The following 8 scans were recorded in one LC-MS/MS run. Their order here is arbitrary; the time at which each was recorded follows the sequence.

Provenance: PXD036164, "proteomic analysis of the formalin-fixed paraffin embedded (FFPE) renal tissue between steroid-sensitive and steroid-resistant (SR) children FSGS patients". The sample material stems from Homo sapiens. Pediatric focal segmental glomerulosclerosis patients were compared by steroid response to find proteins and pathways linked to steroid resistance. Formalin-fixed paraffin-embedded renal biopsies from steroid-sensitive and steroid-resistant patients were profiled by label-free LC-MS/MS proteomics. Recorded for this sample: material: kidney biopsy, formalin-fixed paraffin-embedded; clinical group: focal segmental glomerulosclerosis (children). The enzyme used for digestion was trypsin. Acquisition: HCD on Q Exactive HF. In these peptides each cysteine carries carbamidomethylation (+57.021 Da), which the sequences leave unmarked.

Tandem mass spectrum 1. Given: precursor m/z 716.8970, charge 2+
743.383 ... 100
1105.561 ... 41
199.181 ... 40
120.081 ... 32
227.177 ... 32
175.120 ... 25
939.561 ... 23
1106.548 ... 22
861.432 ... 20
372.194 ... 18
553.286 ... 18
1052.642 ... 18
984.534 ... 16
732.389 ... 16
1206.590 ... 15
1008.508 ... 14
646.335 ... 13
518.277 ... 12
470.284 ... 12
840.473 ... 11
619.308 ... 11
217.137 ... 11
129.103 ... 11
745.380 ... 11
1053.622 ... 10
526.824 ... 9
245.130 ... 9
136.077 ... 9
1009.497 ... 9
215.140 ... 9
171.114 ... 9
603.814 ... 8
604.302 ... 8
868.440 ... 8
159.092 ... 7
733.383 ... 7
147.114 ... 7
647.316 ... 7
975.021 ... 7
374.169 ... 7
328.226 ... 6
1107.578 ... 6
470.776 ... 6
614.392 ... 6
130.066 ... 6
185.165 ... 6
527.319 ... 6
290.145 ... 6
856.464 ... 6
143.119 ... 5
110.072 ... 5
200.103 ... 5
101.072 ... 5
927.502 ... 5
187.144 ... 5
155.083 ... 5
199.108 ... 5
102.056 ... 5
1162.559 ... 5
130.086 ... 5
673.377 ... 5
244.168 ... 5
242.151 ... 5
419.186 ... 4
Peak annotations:
- 175.120: y1 +R
- 290.145: y2 +D
- 419.186: y3 +E
- 619.308: y5 +TV
- 732.389: y6 +L
- 861.432: y7 +E
- 1008.508: y8 +F
- 1105.561: y9 +P
- 553.286: y9^2+
- 1206.590: y10 +T
- 603.814: y10^2+
- 227.177: b2 +LI
- 328.226: b3 +T
- 199.181: a2
- 102.056: immonium E
- 120.081: immonium F
Match: LITPFELTVEDR [0.99]
Elution time: 57.0 minutes

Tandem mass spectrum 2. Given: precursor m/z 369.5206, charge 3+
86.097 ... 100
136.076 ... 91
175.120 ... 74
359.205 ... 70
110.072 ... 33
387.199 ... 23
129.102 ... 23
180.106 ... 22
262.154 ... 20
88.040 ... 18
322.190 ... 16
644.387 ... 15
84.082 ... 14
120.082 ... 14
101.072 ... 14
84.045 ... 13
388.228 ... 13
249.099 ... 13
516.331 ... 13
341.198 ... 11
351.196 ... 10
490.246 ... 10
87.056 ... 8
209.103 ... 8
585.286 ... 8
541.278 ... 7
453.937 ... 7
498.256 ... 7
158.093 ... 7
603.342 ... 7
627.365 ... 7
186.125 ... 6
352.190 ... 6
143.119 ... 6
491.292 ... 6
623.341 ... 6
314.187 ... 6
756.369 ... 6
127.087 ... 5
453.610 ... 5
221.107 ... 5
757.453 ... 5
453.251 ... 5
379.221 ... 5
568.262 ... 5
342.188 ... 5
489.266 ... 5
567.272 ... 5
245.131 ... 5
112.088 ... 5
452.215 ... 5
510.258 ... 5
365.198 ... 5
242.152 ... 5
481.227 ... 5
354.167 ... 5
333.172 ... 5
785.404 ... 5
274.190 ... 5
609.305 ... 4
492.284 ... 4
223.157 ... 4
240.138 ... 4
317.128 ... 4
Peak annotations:
- 175.120: y1 +R
- 262.154: y2 +S
- 359.205: y3 +P
- 180.106: y3^2+
- 609.305: y5 +SY
- 756.369: y6 +F
- 498.256: b4
- 585.286: b5 +S
- 158.093: y1-NH3
- 341.198: y3-H2O
- 333.172: b3-H2O
- 481.227: b4-NH3
- 567.272: b5-H2O
- 568.262: b5-NH3
- 87.056: a1
- 186.125: a2
- 110.072: immonium H
- 112.088: immonium R-NH3
- 120.082: immonium F
- 136.076: immonium Y
Match: NVHFSYPSR [0.99]
Elution time: 18.1 minutes

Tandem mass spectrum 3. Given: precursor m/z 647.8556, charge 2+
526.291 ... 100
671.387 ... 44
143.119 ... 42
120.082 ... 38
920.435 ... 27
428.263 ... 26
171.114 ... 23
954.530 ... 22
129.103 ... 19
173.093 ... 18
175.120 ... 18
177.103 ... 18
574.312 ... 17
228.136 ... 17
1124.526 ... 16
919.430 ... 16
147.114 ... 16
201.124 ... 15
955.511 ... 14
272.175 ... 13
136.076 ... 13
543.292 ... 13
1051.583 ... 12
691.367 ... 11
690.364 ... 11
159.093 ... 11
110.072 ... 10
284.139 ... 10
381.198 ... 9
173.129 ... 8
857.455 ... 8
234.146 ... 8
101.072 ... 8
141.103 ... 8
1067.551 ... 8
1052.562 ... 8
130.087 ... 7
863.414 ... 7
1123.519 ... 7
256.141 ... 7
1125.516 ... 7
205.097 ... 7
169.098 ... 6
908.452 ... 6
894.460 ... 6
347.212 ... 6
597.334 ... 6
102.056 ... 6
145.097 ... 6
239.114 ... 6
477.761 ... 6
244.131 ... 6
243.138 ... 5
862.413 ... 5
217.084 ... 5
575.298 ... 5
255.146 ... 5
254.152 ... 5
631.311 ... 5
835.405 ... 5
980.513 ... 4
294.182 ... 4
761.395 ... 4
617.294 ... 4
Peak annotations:
- 175.120: y1 +R
- 671.387: y7
- 857.455: y8 +W
- 954.530: y9 +P
- 477.761: y9^2+
- 1051.583: y10 +P
- 526.291: y10^2+
- 597.334: y12^2+ +AA
- 173.093: b2 +TA
- 244.131: b3 +A
- 835.405: b9
- 145.097: a2
- 159.093: immonium W
Match: TAAPPWPGGVSVR [0.99]
Likely co-fragmented peptide: AVGFGGDFDGVPR/2 at m/z 647.32, with b2 171.114, b3 228.136, y2 272.175, y4 428.263, y5 543.292, y6 690.364, y8 862.413, y9 919.430, y11 1123.519
Elution time: 32.3 minutes

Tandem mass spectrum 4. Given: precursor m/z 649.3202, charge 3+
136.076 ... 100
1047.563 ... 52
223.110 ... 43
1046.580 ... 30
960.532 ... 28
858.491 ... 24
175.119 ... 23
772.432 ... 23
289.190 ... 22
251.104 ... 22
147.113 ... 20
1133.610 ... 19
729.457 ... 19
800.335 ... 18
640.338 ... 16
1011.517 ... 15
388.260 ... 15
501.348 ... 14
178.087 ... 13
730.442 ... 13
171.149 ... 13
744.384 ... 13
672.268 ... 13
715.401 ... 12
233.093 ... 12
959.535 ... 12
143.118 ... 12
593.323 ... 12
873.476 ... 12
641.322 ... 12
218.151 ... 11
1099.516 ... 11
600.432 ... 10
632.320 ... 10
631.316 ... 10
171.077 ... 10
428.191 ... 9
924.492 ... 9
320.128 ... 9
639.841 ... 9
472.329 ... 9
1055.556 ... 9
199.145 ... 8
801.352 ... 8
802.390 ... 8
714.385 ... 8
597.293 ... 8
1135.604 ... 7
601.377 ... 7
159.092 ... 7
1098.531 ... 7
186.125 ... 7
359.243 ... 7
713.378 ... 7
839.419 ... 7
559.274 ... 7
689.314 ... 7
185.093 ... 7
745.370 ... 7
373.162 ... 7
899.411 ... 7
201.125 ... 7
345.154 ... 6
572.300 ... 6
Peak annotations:
- 175.119: y1 +R
- 359.243: y3 +AI
- 472.329: y4 +L
- 601.377: y5 +E
- 715.401: y6 +N
- 772.432: y7 +G
- 873.476: y8 +T
- 960.532: y9 +S
- 1047.563: y10 +S
- 185.093: b2 +SP
- 672.268: b6
- 800.335: b7 +Q
- 899.411: b8 +V
Match: SPENPM(ox)QVSSTGNELAIR [0.99]
Likely co-fragmented peptide: YSSTEEVLVAAK/2 at m/z 648.85, with y1 147.113, y2 218.151, b2 251.104, y3 289.190, y4 388.260, y7 729.457, y10 1046.580, y11 1133.610
Elution time: 23.1 minutes

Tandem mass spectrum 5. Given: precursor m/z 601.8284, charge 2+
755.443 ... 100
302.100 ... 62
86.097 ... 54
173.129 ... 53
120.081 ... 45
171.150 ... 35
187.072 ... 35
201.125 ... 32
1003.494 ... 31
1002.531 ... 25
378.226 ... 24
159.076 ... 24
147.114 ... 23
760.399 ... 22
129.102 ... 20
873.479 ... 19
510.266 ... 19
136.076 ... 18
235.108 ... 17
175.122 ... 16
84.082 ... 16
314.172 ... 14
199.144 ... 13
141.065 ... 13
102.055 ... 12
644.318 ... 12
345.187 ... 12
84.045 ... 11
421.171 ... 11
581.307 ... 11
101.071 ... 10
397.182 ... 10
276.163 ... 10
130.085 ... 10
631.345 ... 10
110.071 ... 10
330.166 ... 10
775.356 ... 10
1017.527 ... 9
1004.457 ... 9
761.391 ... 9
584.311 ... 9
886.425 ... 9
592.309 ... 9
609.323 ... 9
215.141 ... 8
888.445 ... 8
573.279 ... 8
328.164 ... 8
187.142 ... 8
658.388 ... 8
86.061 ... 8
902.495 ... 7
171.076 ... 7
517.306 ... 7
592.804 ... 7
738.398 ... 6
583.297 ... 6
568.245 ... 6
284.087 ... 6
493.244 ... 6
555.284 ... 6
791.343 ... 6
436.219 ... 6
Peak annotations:
- 175.122: y1 +R
- 276.163: y2 +T
- 517.306: y4 +LQ
- 631.345: y5 +N
- 760.399: y6 +E
- 873.479: y7 +I
- 1002.531: y8 +E
- 201.125: b2 +SI
- 330.166: b3 +E
- 493.244: y8-NH3^2+
- 173.129: a2
- 84.045: immonium E-H2O
- 86.097: immonium L/I
- 101.071: immonium Q
- 102.055: immonium E
Match: SIEIENLQTR [0.99]
Likely co-fragmented peptide: VVDLMAHMASK/2 at m/z 601.31, with y1 147.114, b2 199.144, b3 314.172, y5 573.279, y6 644.318, y7 775.356, y8 888.445
Elution time: 24.5 minutes

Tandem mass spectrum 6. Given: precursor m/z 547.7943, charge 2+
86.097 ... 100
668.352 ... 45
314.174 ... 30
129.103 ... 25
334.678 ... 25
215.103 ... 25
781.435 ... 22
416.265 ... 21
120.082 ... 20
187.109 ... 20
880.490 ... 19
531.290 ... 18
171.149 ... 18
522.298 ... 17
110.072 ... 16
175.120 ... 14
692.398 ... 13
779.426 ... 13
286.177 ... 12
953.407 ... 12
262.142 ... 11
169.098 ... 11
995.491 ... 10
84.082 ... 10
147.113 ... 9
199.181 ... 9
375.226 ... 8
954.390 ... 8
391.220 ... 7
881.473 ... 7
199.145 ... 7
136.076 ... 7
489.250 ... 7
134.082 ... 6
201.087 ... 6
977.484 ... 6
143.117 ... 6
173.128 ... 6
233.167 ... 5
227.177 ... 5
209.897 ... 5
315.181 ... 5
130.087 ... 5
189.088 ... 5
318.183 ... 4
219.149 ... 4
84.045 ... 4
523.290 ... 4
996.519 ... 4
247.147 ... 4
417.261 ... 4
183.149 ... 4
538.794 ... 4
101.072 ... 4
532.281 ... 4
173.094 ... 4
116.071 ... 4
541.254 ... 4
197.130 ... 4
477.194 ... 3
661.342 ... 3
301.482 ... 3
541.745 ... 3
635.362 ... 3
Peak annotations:
- 147.113: y1 +K
- 262.142: y2 +D
- 375.226: y3 +L
- 522.298: y4 +F
- 692.398: y6 +GI
- 779.426: y7 +S
- 880.490: y8 +T
- 995.491: y9 +D
- 215.103: b2 +VD
- 129.103: y1-H2O
- 130.087: y1-NH3
- 977.484: y9-H2O
- 489.250: y9-H2O^2+
- 187.109: a2
- 538.794: precursor-H2O^2+
- 318.183: internal-GIF
- 84.082: immonium K-NH3
- 86.097: immonium L/I
- 120.082: immonium F
Match: VDTSGIFLDK [0.99]
Elution time: 30.7 minutes

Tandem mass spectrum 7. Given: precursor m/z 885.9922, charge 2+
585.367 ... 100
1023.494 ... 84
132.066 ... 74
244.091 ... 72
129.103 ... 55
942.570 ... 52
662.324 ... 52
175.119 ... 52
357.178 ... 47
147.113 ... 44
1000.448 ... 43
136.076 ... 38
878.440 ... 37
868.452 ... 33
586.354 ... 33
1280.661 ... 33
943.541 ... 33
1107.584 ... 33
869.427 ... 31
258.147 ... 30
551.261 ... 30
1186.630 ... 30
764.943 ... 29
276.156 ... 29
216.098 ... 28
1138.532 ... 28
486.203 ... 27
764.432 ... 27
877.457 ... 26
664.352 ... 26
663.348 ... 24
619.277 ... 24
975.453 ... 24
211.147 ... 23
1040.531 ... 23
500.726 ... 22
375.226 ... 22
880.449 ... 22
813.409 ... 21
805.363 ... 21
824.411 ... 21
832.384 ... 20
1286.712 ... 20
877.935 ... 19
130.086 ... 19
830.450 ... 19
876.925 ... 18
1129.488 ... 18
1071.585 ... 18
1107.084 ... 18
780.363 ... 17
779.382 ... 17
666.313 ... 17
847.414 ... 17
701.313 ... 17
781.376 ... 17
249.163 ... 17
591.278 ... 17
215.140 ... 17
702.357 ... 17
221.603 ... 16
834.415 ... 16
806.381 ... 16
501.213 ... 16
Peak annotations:
- 147.113: y1 +K
- 276.156: y2 +E
- 375.226: y3 +V
- 585.367: y5 +PL
- 942.570: y8 +PFI
- 244.091: b2 +NE
- 357.178: b3 +L
- 701.313: b6 +QTD
- 1186.630: b10
- 129.103: y1-H2O
- 130.086: y1-NH3
- 258.147: y2-H2O
- 216.098: a2
Match: NELQTDKPFIPLVEK [0.99]
Elution time: 40.2 minutes

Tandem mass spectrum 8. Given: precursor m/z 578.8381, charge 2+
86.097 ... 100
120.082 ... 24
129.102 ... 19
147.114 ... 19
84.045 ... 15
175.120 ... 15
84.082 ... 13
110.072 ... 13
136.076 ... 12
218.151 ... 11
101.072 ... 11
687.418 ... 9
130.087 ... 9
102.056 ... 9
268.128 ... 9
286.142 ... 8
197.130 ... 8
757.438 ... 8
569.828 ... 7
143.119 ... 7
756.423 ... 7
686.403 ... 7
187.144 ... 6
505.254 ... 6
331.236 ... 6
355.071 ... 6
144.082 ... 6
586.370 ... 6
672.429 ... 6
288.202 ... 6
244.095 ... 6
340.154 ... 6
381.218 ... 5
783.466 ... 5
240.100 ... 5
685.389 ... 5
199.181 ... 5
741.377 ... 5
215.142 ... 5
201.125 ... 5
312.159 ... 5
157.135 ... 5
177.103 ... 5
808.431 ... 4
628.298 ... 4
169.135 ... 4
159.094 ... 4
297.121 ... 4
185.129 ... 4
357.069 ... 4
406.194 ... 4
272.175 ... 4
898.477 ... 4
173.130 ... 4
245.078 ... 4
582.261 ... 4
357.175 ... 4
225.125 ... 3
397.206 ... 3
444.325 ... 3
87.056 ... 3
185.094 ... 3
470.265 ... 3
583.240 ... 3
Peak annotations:
- 147.114: y1 +K
- 218.151: y2 +A
- 331.236: y3 +I
- 444.325: y4 +L
- 672.429: y6 +DL
- 244.095: b2 +QD
- 357.175: b3 +L
- 129.102: y1-H2O
- 130.087: y1-NH3
- 201.125: y2-NH3
- 783.466: y7-NH3
- 340.154: b3-NH3
- 582.261: b5-H2O
- 583.240: b5-NH3
- 808.431: b7-H2O
- 101.072: a1
- 569.828: precursor-H2O^2+
- 470.265: internal-LQDL
- 84.045: immonium Q-NH3
- 84.082: immonium K-NH3
- 86.097: immonium L/I
Match: QDLQDLLIAK [0.99]
Elution time: 42.8 minutes